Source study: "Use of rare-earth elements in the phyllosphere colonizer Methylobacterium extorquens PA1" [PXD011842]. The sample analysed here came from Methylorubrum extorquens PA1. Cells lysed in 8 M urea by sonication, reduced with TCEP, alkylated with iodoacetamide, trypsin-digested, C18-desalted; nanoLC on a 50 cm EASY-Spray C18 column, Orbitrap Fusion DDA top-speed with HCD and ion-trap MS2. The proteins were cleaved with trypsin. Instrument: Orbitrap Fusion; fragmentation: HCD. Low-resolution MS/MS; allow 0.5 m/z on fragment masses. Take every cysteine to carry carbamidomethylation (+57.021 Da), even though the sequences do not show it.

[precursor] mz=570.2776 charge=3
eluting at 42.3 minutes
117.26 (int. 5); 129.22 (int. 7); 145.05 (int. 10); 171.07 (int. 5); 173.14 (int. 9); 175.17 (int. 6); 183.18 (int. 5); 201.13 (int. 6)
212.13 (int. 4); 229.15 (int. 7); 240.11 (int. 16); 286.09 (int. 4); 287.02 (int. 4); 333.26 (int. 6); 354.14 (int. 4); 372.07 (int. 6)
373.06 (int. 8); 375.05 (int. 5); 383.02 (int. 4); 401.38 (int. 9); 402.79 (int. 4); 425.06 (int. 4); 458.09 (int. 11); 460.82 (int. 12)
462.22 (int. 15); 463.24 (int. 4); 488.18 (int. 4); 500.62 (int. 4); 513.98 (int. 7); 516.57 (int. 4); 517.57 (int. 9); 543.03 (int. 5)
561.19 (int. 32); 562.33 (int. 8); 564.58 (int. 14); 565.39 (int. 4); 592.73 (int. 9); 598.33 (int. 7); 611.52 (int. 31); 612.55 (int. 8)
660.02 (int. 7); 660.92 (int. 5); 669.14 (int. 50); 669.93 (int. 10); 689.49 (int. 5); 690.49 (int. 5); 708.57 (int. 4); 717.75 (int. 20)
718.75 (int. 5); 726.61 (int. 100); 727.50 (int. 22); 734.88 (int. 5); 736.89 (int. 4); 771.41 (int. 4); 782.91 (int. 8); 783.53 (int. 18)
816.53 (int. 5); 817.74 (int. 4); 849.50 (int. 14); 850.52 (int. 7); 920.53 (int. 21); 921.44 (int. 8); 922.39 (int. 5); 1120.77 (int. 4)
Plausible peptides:
1. GSLDDTSIACKVETGR | 0.99
Calculated monoisotopic mass: 1707.8098 Da; Intensity explained: 61%; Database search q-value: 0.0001; Neutral mass: 1707.811 Da
Explained peaks:
117.26 (int. 5) ?; 129.22 (int. 7) ?; 145.05 (int. 10) b2; 171.07 (int. 5) ?; 173.14 (int. 9) ?; 175.17 (int. 6) y1; 183.18 (int. 5) ?; 201.13 (int. 6) ?
212.13 (int. 4) ?; 229.15 (int. 7) ?; 240.11 (int. 16) b3-H2O; 286.09 (int. 4) ?; 287.02 (int. 4) ?; 333.26 (int. 6) y3; 354.14 (int. 4) ?; 372.07 (int. 6) ?
373.06 (int. 8) b4; 375.05 (int. 5) ?; 383.02 (int. 4) ?; 401.38 (int. 9) ?; 402.79 (int. 4) ?; 425.06 (int. 4) ?; 458.09 (int. 11) ?; 460.82 (int. 12) y8++
462.22 (int. 15) y4; 463.24 (int. 4) y4 13C; 488.18 (int. 4) b5; 500.62 (int. 4) ?; 513.98 (int. 7) ?; 516.57 (int. 4) ?; 517.57 (int. 9) y9++; 543.03 (int. 5) ?
561.19 (int. 32) y5; 562.33 (int. 8) y5 13C; 564.58 (int. 14) precursor-H2O+++; 565.39 (int. 4) ?; 592.73 (int. 9) ?; 598.33 (int. 7) ?; 611.52 (int. 31) y11++; 612.55 (int. 8) ?
660.02 (int. 7) ?; 660.92 (int. 5) ?; 669.14 (int. 50) y12++; 669.93 (int. 10) ?; 689.49 (int. 5) ?; 690.49 (int. 5) ?; 708.57 (int. 4) ?; 717.75 (int. 20) y13-H2O++ or y13-NH3++
718.75 (int. 5) ?; 726.61 (int. 100) y13++; 727.50 (int. 22) ?; 734.88 (int. 5) ?; 736.89 (int. 4) ?; 771.41 (int. 4) ?; 782.91 (int. 8) y14++; 783.53 (int. 18) ?
816.53 (int. 5) ?; 817.74 (int. 4) ?; 849.50 (int. 14) y7; 850.52 (int. 7) y7 13C; 920.53 (int. 21) y8; 921.44 (int. 8) y8 13C; 922.39 (int. 5) ?; 1120.77 (int. 4) y10